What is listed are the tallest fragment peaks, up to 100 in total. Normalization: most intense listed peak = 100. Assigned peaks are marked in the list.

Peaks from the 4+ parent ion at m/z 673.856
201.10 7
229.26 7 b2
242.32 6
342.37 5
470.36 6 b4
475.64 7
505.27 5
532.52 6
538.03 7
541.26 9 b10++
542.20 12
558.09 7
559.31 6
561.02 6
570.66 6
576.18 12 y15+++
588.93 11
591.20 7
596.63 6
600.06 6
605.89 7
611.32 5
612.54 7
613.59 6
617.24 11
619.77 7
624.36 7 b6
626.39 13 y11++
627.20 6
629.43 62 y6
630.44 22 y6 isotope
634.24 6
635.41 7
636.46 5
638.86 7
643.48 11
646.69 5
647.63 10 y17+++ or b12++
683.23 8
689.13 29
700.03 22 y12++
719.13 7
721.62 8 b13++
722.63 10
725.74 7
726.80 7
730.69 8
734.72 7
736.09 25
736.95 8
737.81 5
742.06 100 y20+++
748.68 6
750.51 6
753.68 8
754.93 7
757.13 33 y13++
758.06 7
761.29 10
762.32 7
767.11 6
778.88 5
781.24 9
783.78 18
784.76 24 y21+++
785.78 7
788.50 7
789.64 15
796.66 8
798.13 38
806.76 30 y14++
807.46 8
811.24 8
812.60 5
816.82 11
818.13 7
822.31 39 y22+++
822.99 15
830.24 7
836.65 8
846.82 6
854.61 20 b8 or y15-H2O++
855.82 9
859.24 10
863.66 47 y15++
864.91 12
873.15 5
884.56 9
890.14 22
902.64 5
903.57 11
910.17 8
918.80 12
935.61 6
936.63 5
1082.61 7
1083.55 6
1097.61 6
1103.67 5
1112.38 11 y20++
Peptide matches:
#1 VELKPGETLNVNFHLRTDPGEQAK, confident
PTMs: none
Calculated monoisotopic mass: 2691.3980 Da
Explained intensity: 41%
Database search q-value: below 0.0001
Organism: Bos taurus
Precursor neutral mass: 2691.395 Da

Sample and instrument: The sample is from Bos taurus. Conditions of this sample: material: follicular fluid extracellular vesicles; setting: small antral follicles 3-6 mm; extract: SDS-PAGE 10 bands, in-gel trypsin digest. Digest: trypsin. Data were collected on LTQ Orbitrap Velos. Fragment m/z values are accurate only to about 0.5.